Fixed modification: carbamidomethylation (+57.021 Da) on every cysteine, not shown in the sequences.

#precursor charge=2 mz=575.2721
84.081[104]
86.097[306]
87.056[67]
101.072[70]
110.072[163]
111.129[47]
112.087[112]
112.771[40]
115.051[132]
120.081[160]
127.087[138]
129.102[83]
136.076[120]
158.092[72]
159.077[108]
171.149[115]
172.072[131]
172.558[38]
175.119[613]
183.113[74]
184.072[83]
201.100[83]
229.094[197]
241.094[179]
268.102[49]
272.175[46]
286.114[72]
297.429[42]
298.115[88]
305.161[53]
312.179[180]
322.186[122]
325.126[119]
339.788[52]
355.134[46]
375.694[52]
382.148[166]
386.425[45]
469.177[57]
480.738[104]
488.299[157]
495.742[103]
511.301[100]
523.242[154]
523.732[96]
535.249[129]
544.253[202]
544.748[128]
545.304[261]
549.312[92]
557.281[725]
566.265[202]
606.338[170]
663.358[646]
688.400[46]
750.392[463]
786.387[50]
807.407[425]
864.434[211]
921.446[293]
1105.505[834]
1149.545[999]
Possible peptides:
1) GGGGGGGSGGGGIFR, 99%
Mods: none; Elemental formula: C46H72N18O17; Calculated mass: 1148.5323 Da; Precursor error: -2.3 ppm; Share of listed intensity explained: 56%; Bond coverage: 11 of 14; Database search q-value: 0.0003; Observed mass: 1148.530 Da; Order not fixed by the main ion series: G11-I13
Assigned peaks:
86.097 → immonium L/I
87.056 → a2+
112.087 → immonium R-NH3
115.051 → b2+
120.081 → immonium F
158.092 → y1-NH3+
172.072 → b3+
175.119 → y1+
201.100 → a4+
229.094 → b4+
268.102 → b5-H2O+
286.114 → b5+
305.161 → y2-NH3+
322.186 → y2+
325.126 → b6-H2O+
375.694 → y8++
382.148 → b7-H2O+
469.177 → b8-H2O+
480.738 → y12-H2O++
549.312 → y5+
566.265 → precursor-H2O++
606.338 → y6+
663.358 → y7+
750.392 → y8+
807.407 → y9+
864.434 → y10+
921.446 → y11+
1149.545 → precursor+

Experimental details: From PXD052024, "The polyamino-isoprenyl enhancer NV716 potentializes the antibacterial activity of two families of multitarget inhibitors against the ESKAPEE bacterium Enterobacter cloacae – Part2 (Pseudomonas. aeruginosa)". The sample analysed here came from Pseudomonas aeruginosa BWHPSA046. Experimental condition: strain: PAO1; material: total cell lysate; extract: streptavidin enrichment of desthiobiotin-clicked proteins. Protease for the digest: trypsin. The instrument used was Q Exactive Plus. The peak lists were processed by MaxQuant, which moves fragments of known charge to their 1+ m/z.